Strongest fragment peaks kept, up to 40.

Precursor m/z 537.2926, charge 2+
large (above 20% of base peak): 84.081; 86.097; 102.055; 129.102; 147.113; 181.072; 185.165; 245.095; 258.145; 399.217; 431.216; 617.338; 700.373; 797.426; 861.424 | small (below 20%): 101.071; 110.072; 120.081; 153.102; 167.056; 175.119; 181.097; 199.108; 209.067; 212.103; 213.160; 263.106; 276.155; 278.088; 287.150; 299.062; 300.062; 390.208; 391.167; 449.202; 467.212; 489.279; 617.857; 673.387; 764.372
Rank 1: VLPM(ox)QVQSR (confidence 0.99)
PTMs: oxidation on M4; Formula: C45H80N14O14S; Theoretical neutral mass: 1072.5699 Da; Cleavages seen: 6 of 8; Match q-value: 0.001; Precursor neutral mass: 1072.571 Da; Order taken from the database: V1-L2, Q7-S8
What each peak is:
mz,ion
175.119,y1 +R
390.208,y3 +QS
489.279,y4 +V
617.338,y5 +Q
764.372,y6 +M(ox)
861.424,y7 +P
431.216,y7^2+
213.160,b2 +VL
700.373,y6-CH4SO
797.426,y7-CH4SO
399.217,y7-CH4SO^2+
185.165,a2
86.097,L/I immonium
101.071,Q immonium

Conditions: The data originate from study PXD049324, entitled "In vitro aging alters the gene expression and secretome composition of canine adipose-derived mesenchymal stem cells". The sample was sourced from Canis lupus familiaris. The sample: strain: adipose-derived mesenchymal stem cells; material: secretome (conditioned culture medium); health: healthy donor; medium: serum-free DMEM low glucose, 48 h; extract: TCA/deoxycholate protein precipitation, trypsin digest. Enzyme used for proteolysis: trypsin. Instrument = Q Exactive Plus.